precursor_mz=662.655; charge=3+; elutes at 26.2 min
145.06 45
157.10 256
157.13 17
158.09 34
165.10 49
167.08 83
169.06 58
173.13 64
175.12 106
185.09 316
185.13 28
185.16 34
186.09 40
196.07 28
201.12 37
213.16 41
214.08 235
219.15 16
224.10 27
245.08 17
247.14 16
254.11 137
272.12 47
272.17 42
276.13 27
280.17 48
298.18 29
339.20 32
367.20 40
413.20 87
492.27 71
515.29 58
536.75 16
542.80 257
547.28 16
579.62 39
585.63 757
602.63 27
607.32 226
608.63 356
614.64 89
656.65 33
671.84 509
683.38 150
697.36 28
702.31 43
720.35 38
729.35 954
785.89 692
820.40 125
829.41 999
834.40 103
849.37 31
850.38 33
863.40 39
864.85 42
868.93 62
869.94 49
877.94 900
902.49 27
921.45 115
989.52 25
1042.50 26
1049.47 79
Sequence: GSSPSLDEETGSRPAPVSGR (confidence 99%)
Modified residues: none
Molecular formula: C80H132N26O33
Calculated monoisotopic mass: 1984.9450 Da
Bonds covered: 13 of 19
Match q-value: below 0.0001
Species: Myxococcus xanthus
Neutral mass: 1984.943 Da
Fragment annotation: b2 145.06 | int. SP-CO 157.10 | y1-NH3 158.09 | int. SP-H2O 167.08 | int. SL-CO 173.13 | y1 175.12 | int. SP 185.09 | int. SL 201.12 | b3-H2O 214.08 | int. DE 245.08 | int. SSP-H2O 254.11 | int. SSP 272.12 | int. PSL-H2O 280.17 | int. PSL 298.18 | int. PSLD 413.20 | y10++ 492.27 | y5 515.29 | y11++ 542.80 | y17+++ 585.63 | y12++ 607.32 | y18+++ 614.64 | precursor-H2O+++ 656.65 | y13++ 671.84 | y7 683.38 | y14-H2O++ 720.35 | y14++ 729.35 | y15++ 785.89 | y16-H2O++ 820.40 | y16++ 829.41 | b17++ 834.40 | y17-H2O++ 868.93 | y17++ 877.94 | y18++ 921.45

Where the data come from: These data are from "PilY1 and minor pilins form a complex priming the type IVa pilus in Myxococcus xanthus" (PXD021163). The sample under study is from Myxococcus xanthus DK 1622. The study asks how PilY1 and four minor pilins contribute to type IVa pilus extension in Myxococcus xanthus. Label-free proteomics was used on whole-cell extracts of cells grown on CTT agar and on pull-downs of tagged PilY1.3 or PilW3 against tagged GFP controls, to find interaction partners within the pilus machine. The sample: strain: DK1622 derivative. The digest was prepared with trypsin. The instrument was Q Exactive.